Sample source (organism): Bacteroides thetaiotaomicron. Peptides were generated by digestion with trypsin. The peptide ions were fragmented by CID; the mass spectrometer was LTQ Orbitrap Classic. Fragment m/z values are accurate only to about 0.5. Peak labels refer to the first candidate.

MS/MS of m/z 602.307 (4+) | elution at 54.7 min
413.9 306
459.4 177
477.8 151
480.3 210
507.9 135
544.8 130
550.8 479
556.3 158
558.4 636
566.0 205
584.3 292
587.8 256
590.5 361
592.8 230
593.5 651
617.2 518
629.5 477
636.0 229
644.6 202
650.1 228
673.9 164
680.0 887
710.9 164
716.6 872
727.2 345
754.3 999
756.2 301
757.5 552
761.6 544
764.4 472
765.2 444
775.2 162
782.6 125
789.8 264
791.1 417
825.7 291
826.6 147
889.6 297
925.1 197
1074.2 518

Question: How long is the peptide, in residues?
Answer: Length: 21 residues.

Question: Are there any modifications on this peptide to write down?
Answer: Yep: oxidation on M10.

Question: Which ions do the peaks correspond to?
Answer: 680.0 is b12^2+ | 558.4 is y5 | 757.5 is y7 | 761.6 is b13^2+ | 1074.2 is b19^2+ | 629.5 is y6 | 791.1 is y14^2+ | 727.2 is b6 or y13^2+ | 413.9 is b7^2+ | 889.6 is b15^2+ | 825.7 is b14^2+ | 644.6 is b11^2+ | 925.1 is b16^2+ | 459.4 is y4 | 477.8 is b8^2+

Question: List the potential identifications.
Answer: LRAEEQVQDM(ox)AAYQQAVQALK
Confidence: 99%
Also possible: n/a

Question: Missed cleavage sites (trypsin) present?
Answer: Number missed: 1, directly after R2.

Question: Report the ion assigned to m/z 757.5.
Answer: For m/z 757.5, the assignment is y7: the last 7 residues (QAVQALK), charge 1+.